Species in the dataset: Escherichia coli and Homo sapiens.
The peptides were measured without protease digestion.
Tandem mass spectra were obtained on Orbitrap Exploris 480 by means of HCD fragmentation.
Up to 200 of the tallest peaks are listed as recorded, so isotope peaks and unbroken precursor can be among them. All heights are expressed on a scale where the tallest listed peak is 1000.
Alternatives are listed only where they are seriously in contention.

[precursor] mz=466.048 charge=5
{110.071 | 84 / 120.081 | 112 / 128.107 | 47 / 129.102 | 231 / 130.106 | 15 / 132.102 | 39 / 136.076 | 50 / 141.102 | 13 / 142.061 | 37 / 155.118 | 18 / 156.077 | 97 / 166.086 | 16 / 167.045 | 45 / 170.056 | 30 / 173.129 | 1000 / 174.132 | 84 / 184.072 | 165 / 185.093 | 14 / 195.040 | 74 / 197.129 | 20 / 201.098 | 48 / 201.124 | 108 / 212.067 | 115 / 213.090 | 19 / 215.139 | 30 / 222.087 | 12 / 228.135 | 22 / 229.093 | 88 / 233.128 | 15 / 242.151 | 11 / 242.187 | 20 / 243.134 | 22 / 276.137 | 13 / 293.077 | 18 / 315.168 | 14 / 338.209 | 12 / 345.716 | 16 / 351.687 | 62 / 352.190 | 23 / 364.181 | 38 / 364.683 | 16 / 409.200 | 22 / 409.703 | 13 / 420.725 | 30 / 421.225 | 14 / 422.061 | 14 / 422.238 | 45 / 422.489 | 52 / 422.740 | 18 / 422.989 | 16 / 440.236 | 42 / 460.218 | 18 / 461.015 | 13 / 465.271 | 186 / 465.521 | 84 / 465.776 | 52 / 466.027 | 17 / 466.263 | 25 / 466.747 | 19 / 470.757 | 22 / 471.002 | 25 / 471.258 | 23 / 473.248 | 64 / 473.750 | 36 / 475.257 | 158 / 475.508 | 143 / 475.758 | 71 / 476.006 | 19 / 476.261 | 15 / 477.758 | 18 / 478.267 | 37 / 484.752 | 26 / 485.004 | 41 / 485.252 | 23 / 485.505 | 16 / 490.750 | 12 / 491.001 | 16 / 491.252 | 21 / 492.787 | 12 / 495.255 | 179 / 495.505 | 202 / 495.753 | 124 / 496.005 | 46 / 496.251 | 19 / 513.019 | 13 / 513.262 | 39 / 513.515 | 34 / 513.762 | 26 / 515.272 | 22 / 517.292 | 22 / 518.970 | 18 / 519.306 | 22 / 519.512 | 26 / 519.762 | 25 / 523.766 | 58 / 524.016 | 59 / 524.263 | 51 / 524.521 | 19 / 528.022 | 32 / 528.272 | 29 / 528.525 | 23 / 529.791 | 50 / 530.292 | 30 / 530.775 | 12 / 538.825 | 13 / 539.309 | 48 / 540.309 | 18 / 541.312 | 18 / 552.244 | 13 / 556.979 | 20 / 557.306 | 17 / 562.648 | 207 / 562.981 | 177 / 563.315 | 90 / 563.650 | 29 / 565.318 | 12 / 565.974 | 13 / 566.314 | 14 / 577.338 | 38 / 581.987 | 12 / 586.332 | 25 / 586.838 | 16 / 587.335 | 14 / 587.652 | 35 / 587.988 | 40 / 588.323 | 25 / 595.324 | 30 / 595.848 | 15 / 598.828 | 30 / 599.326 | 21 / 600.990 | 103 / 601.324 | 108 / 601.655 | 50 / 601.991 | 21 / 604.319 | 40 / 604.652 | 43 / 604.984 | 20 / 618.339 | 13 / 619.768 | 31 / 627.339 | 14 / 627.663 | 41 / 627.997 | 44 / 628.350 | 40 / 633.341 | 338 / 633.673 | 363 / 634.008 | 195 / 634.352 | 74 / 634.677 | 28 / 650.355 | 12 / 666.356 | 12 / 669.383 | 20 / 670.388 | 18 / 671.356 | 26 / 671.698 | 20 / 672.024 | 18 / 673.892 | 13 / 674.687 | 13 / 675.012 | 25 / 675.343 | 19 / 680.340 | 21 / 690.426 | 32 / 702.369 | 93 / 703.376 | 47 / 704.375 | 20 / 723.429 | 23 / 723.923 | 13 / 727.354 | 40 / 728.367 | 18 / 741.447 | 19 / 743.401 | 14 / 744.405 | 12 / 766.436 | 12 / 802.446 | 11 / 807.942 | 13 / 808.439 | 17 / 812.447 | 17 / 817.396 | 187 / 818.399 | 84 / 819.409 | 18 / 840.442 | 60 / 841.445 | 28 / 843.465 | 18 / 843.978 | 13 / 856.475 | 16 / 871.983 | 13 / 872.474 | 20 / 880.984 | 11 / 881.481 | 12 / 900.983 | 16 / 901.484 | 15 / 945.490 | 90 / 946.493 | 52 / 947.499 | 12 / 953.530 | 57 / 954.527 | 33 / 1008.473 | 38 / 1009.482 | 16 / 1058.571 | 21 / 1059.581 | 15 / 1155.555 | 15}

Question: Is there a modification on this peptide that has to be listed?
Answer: Modifications to report: none.

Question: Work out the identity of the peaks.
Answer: 156.077 [y1 +H], 440.236 [y3 +RQ], 539.309 [y4 +V], 702.369 [y5 +Y], 351.687 [y5²⁺], 817.396 [y6 +D], 409.200 [y6²⁺], 945.490 [y7 +K], 473.248 [y7²⁺], 1058.571 [y8 +L], 529.791 [y8²⁺], 586.332 [y9²⁺ +I], 518.970 [y12³⁺ +RVQ], 843.465 [y13²⁺ +M], 562.648 [y13³⁺], 900.983 [y14²⁺ +D], 600.990 [y14³⁺], 633.341 [y15³⁺ +P], 671.356 [y16³⁺ +N], 201.124 [b2 +SI], 315.168 [b3 +N], 1155.555 [b10], 173.129 [a2], 201.098 [internal-NN-CO], 228.135 [internal-IN], 229.093 [internal-NN], 242.151 [internal-QI], 242.187 [internal-LK], 515.272 [internal-MRVQ], 727.354 [internal-PDMRVQ], 110.071 [H immonium], 136.076 [Y immonium], 174.132 [a2+i], 352.190 [y5²⁺+i], 409.703 [y6²⁺+i], 473.750 [y7²⁺+i], 519.306 [y12³⁺+i], 530.292 [y8²⁺+i], 540.309 [y4+i], 562.981 [y13³⁺+i], 563.315 [y13³⁺+2i], 563.650 [y13³⁺+3i], 586.838 [y9²⁺+i], 587.335 [y9²⁺+2i], 601.324 [y14³⁺+i], 601.655 [y14³⁺+2i], 601.991 [y14³⁺+3i], 633.673 [y15³⁺+i], 634.008 [y15³⁺+2i], 703.376 [y5+i], 704.375 [y5+2i], 818.399 [y6+i], 819.409 [y6+2i], 901.484 [y14²⁺+i], 946.493 [y7+i], 947.499 [y7+2i], 1059.581 [y8+i]

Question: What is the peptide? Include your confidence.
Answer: {"SINNPDMRVQILKDYVRQH": "secure"}